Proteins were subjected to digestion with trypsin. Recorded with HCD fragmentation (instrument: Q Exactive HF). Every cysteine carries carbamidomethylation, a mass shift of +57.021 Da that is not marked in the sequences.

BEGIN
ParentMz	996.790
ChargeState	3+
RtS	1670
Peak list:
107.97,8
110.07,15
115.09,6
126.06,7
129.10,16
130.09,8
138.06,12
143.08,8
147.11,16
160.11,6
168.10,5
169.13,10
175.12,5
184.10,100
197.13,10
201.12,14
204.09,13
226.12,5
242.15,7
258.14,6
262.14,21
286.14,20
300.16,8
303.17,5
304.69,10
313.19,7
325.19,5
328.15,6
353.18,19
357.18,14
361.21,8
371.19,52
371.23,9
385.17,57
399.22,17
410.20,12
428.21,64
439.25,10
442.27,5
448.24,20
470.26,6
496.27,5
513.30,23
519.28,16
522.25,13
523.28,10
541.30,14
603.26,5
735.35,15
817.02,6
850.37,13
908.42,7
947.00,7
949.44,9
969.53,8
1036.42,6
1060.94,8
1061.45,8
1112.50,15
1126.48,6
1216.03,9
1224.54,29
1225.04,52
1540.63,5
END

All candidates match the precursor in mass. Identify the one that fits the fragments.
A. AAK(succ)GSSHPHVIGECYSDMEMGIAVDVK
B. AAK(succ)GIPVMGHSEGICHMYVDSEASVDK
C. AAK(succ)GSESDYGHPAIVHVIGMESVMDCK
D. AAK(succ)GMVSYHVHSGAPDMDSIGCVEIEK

AAK(succ)GIPVMGHSEGICHMYVDSEASVDK, labeled B. Counting the matched b and y ions gives 5 for A, 17 for B, 4 for C and 5 for D.

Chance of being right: 99%
Fragment assignments: 110.07 -> imm. H | 115.09 -> a(2) | 129.10 -> y(1)-H2O | 130.09 -> y(1)-NH3 | 143.08 -> b(2) | 147.11 -> y(1) | 169.13 -> int. PV-CO | 197.13 -> int. PV | 258.14 -> int. ASV | 262.14 -> y(2) | 286.14 -> int. K(succ)G | 300.16 -> int. AK(succ) | 353.18 -> b(3)-H2O | 357.18 -> int. AK(succ)G | 361.21 -> y(3) | 371.19 -> b(3) | 399.22 -> int. K(succ)GI | 410.20 -> b(4)-H2O | 428.21 -> b(4) | 448.24 -> y(4) | 470.26 -> int. AK(succ)GI | 496.27 -> int. K(succ)GIP | 513.30 -> a(5) | 519.28 -> y(5) | 522.25 -> int. PVMGH | 523.28 -> b(5)-H2O | 541.30 -> b(5) | 735.35 -> y(7) | 850.37 -> y(8) | 949.44 -> y(9) | 1060.94 -> y(19)(2+) | 1112.50 -> y(10) | 1126.48 -> y(20)(2+) | 1216.03 -> y(22)-NH3(2+) | 1224.54 -> y(22)(2+) | 1225.04 -> y(22)(2+)+i | 1540.63 -> y(13)